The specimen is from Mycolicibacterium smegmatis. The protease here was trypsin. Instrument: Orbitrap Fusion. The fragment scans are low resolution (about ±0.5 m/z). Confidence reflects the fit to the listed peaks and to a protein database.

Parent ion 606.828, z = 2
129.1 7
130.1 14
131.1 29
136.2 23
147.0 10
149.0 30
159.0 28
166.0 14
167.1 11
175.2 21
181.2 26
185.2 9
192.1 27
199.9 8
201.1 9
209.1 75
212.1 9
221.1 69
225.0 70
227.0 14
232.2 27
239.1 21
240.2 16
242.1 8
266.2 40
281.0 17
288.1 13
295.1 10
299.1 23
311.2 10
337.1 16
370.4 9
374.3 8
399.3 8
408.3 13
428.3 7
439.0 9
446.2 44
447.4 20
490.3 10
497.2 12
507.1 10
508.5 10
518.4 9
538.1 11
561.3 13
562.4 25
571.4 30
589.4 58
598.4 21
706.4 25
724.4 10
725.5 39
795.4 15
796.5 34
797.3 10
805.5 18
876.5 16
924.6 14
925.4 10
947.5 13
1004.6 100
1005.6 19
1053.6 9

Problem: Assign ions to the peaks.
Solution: y_1 at 175.2, y_2 at 232.2, y_6 at 706.4, y_7 at 805.5, y_8 at 876.5, y_8++ at 439.0, y_9 at 947.5, y_10 at 1004.6, y_11++ at 571.4, b_2 at 209.1, b_3 at 266.2, b_4 at 337.1, b_5 at 408.3, a_2 at 181.2, y_10 isotope at 1005.6

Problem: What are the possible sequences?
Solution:
- AHGAAVVVFEGR, 99%

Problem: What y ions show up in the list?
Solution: y1, y2, y6, y7, y8, y9, y10 and y11.